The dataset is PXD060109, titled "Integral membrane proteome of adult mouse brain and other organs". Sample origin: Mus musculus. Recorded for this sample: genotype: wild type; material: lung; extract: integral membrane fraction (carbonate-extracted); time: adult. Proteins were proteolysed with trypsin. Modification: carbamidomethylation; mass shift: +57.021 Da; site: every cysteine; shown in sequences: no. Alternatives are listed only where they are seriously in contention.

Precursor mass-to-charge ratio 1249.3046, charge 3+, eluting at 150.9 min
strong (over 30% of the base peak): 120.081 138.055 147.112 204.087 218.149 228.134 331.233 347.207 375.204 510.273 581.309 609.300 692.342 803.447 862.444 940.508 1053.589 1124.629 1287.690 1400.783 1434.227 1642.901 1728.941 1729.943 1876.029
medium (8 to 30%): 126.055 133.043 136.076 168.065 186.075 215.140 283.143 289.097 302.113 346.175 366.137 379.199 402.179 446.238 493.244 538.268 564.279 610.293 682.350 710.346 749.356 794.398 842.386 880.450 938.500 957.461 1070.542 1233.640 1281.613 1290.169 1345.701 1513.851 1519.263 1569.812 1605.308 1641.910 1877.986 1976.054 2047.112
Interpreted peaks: imm. F (120.081); imm. C(cam) (133.043); imm. Y (136.076); y1 (147.112); y2 (218.149); b3 (228.134); internal CQ (289.097); y3 (331.233); a4 (347.207); b4 (375.204); internal LCQ (402.179); b5 (538.268); a6 (581.309); b6 (609.300); a7 (682.350); b7-H2O (692.342); b7 (710.346); b8-H2O (749.356); y7 (803.447); b9-H2O (862.444); b9 (880.450); y17^2+ (938.500); y8 (940.508); y9 (1053.589); y10 (1124.629); b12 (1281.613); y11 (1287.690); y12 (1400.783); y13 (1513.851); y15 (1641.910); y15 M+1 (1642.901); y16 (1728.941); y16 M+1 (1729.943); y17 (1876.029)
ID: GGLFYATGLCQLCTSAAVFSGALIYAIHTEEILAK
Conf.: confident, 99%
Other candidates: nothing close
Molecular formula: C170H265N41O50S2
Calculated monoisotopic mass: 3744.8895 Da
Mass error: +0.6 ppm
Explained intensity: 62%
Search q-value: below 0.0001
Protein match: Epithelial membrane protein 3 (Emp3, O35912)
Position in protein: 94-128
Measured neutral mass: 3744.892 Da